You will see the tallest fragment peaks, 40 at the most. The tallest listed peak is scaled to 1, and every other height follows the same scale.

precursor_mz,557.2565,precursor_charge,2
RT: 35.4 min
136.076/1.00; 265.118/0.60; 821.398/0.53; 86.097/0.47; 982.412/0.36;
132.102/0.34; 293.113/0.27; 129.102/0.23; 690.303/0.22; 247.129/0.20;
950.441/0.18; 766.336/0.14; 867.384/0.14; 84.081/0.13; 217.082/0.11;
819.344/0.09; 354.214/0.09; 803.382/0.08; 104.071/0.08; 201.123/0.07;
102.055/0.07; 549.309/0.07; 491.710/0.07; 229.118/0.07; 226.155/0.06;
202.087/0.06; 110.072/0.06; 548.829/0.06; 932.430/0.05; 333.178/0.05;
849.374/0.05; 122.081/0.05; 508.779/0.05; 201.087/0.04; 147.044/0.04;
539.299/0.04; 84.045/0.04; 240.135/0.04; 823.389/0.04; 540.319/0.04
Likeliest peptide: YESRTETDL
Conf.: confident
Modified residues: none; Mass error: -0.1 ppm; Explained intensity: 75%; Protein's organism: Homo sapiens; Measured neutral mass: 1112.498 Da
Annotation:
132.102	y1
247.129	y2
821.398	y7
950.441	y8
293.113	b2
766.336	b6
867.384	b7
982.412	b8
491.710	b8^2
229.118	y2-H2O
803.382	y7-H2O
932.430	y8-H2O
849.374	b7-H2O
265.118	a2
217.082	int ES
84.045	immonium E-H2O
86.097	immonium L/I
102.055	immonium E
136.076	immonium Y

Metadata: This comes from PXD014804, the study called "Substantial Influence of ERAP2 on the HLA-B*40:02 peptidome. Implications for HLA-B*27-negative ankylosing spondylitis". The sample originates from Homo sapiens. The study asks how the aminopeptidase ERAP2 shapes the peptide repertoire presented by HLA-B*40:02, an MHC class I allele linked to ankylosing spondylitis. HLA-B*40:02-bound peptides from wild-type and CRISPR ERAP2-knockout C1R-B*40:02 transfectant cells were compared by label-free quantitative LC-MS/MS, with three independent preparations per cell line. Experimental condition: strain: HMy2.C1R transfected with HLA-B*40:02; material: B lymphoblastoid cells; extract: HLA class I-bound peptides (W6/32 immunoaffinity, acid elution). No digest: the peptides were measured without adding a protease. Acquisition: HCD on Q Exactive.